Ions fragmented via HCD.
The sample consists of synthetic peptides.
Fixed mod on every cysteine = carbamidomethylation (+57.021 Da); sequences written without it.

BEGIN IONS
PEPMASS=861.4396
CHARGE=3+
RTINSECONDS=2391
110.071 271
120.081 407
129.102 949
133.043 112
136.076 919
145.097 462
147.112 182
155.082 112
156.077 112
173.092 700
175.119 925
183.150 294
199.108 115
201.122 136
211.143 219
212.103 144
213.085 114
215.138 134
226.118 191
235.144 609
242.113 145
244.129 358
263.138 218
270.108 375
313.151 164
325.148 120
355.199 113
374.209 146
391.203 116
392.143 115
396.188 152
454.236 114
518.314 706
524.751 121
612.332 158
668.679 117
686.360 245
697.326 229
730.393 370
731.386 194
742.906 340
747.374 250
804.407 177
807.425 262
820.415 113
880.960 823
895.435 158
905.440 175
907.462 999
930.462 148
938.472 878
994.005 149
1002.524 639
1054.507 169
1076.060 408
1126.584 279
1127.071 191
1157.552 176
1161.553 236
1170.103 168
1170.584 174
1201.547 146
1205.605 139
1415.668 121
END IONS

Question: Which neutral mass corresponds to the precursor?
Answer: 2581.297 Da, calculated as (m/z − 1.00728) × 3.

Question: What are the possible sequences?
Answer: TAASTFKDFELASAQQRPDMVLR (confidence 0.99)

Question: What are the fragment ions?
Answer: imm. F 120.081, a2 145.097, b2-H2O 155.082, b2 173.092, y1 175.119, int PD 213.085, b3-H2O 226.118, b3 244.129, b4-H2O 313.151, int DFE 392.143, y4 518.314, y12²⁺ 686.360, y6 730.393, y13²⁺ 742.906, y14²⁺ 807.425, y15²⁺ 880.960, y16²⁺ 938.472, y17-NH3²⁺ 994.005, y17²⁺ 1002.524, y18²⁺ 1076.060, y19²⁺ 1126.584, y20²⁺ 1170.103, y21²⁺ 1205.605

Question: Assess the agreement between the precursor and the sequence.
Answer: The deviation from the calculated m/z of 861.4392 is +0.4 ppm.

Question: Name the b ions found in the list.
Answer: b2 and b3.

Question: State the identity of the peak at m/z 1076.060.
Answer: m/z 1076.060 = y18²⁺; the last 18 residues (FKDFELASAQQRPDMVLR), charge 2+.